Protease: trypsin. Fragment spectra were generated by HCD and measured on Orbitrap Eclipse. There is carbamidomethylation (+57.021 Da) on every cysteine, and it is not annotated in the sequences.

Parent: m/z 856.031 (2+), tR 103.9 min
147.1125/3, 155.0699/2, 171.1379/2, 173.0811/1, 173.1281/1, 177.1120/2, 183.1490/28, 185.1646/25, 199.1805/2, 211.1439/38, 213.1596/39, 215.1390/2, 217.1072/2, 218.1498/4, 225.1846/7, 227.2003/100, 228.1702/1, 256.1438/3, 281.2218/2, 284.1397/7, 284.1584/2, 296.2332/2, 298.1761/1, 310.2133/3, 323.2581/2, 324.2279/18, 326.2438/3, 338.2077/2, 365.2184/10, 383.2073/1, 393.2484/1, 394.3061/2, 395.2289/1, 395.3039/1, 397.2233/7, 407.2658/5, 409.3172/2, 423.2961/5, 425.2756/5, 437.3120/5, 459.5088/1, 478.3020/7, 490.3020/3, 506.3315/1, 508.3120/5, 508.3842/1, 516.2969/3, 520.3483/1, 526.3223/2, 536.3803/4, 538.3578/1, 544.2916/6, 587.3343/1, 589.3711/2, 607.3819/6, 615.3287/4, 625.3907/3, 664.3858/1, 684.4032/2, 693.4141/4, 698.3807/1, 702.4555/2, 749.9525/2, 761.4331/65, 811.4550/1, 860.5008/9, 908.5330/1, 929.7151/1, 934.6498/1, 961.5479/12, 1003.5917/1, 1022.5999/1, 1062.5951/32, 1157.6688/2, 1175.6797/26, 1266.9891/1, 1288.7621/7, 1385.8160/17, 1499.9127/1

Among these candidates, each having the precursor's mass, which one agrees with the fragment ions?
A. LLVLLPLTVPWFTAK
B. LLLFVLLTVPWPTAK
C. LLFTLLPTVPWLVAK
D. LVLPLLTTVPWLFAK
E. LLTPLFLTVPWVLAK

Option: D; peptide: LVLPLLTTVPWLFAK.

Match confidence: 0.99
Peak labels:
m/z 147.1125: y(1)
m/z 183.1490: internal-LP-CO
m/z 185.1646: a(2)
m/z 211.1439: internal-LP
m/z 213.1596: b(2)
m/z 215.1390: internal-LT
m/z 218.1498: y(2)
m/z 256.1438: internal-PW-CO
m/z 284.1397: internal-PW
m/z 298.1761: internal-TVP
m/z 310.2133: internal-VLP
m/z 324.2279: internal-LPL
m/z 326.2438: b(3)
m/z 365.2184: y(3)
m/z 383.2073: internal-VPW
m/z 395.3039: a(4)
m/z 397.2233: internal-PWL
m/z 423.2961: b(4)
m/z 425.2756: internal-PLLT
m/z 437.3120: internal-LPLL
m/z 478.3020: y(4)
m/z 508.3842: a(5)
m/z 526.3223: internal-PLLTT
m/z 536.3803: b(5)
m/z 544.2916: internal-PWLF
m/z 615.3287: internal-PWLFA
m/z 625.3907: internal-PLLTTV
m/z 664.3858: y(5)
m/z 684.4032: y(12)-H2O^2
m/z 693.4141: y(12)^2
m/z 749.9525: y(13)^2
m/z 761.4331: y(6)
m/z 860.5008: y(7)
m/z 961.5479: y(8)
m/z 1062.5951: y(9)
m/z 1157.6688: y(10)-H2O
m/z 1175.6797: y(10)
m/z 1288.7621: y(11)
m/z 1385.8160: y(12)